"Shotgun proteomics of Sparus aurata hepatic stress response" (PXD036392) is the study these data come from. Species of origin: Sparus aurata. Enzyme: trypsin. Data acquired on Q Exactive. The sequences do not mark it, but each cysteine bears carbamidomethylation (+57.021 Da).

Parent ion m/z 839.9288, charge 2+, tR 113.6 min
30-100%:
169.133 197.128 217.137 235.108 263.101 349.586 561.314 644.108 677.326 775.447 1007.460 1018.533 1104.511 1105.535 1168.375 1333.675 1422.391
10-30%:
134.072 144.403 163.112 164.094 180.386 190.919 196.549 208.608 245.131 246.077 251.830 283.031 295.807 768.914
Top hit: LMTDSINETILLCR
Probability: 90%
Competing matches: none close
Modifications: only the fixed ones; Chemical formula: C70H123N19O24S2; Monoisotopic mass: 1677.8430 Da; Explained intensity: 26%; Taxon: Sparus aurata; Observed mass: 1677.843 Da
Marked peaks:
ion	m/z
y4+	561.314
y6+	775.447
y8+	1018.533
y11+	1333.675
b2+	245.131
a2+	217.137